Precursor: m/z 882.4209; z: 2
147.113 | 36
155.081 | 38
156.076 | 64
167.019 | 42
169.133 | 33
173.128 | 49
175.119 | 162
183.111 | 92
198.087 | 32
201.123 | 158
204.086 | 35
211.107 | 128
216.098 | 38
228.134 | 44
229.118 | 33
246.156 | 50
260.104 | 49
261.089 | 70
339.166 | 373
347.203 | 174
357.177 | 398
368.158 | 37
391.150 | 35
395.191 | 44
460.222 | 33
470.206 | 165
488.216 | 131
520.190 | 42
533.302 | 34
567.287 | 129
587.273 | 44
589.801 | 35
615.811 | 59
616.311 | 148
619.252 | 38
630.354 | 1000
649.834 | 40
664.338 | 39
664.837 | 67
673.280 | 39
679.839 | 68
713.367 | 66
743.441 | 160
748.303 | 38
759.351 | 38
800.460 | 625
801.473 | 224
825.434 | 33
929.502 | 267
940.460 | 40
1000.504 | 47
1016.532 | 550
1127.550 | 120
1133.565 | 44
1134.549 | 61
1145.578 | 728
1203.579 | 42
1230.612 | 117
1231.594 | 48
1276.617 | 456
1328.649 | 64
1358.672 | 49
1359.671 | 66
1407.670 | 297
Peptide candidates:
1. EVQMMESEGLPSVTAR - confident
Mods: none; Mass error: +2.4 ppm; Backbone bonds with an ion: 13 of 15; Protein: Golgin B1 (Golgb1, G3V6A8); Location: 597-612; Protein's organism: Rattus norvegicus; Neutral mass: 1762.827 Da
Identified fragments:
m/z 630.354: y6
m/z 1145.578: y11
m/z 800.460: y8
m/z 1016.532: y10
m/z 1276.617: y12
m/z 357.177: b3
m/z 339.166: b3-H2O
m/z 929.502: y9
m/z 347.203: y3
m/z 470.206: b4-H2O
m/z 175.119: y1
m/z 743.441: y7
m/z 201.123: a2
m/z 488.216: b4
m/z 211.107: b2-H2O
m/z 261.089: internal ME
m/z 246.156: y2
m/z 260.104: internal QM
m/z 228.134: internal VQ
m/z 520.190: internal QMME
m/z 759.351: y14-H2O²⁺
m/z 619.252: b5
m/z 748.303: b6
m/z 533.302: y5
m/z 460.222: a4
m/z 229.118: b2

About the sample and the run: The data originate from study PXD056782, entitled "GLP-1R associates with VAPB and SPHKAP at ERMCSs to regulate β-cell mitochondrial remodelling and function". Sample: Rattus norvegicus. Conditions of this sample: material: beta cell line (insulinoma cells); extract: anti-FLAG co-immunoprecipitate, on-bead tryptic digest. The proteins underwent trypsin digestion. Which instrument and fragmentation? Q Exactive and HCD.